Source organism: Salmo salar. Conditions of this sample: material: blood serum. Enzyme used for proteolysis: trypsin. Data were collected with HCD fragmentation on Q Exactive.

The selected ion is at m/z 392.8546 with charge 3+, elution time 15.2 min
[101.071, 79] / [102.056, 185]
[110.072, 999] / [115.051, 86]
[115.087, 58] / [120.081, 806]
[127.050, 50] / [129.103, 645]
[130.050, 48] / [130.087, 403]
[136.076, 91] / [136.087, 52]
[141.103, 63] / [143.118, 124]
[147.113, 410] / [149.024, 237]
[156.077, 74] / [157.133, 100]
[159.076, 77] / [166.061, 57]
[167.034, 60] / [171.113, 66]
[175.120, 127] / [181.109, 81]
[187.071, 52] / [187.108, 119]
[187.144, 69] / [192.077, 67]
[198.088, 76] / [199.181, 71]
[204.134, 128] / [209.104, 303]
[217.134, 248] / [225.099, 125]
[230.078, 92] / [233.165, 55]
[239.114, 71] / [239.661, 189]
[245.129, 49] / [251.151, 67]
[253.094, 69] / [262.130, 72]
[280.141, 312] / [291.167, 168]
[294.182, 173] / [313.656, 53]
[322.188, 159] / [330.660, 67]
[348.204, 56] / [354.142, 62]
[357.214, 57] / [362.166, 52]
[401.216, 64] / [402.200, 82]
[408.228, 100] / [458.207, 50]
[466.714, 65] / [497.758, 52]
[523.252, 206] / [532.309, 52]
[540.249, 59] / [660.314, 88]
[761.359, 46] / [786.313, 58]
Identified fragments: 147.113: y1+, 294.182: y2+, 408.228: y3+, 523.252: y4+, 262.130: y4++, 660.314: y5+, 330.660: y5++, 761.359: y6+, 466.714: y8++, 540.249: y9++, 245.129: b2+, 129.103: y1-H2O+, 130.087: y1-NH3+, 458.207: y8-NH3++, 217.134: a2+, 225.099: internal HN[Deamidated]-CO, 230.078: internal N[Deamidated]N, 239.114: internal TH, 253.094: internal HN[Deamidated], 354.142: internal THN[Deamidated], 110.072: imm. H, 120.081: imm. F
Rank 1: PFGNTHN[Deamidated]NFK
Probability: 85%
Also possible: PFGNTHNN[Deamidated]FK (15%)
The site of the modification is ambiguous.
Monoisotopic mass: 1175.5360 Da
Explained intensity: 55%
Bond coverage: 8 of 9
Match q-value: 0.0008
Order not fixed by the main ion series: G3-N4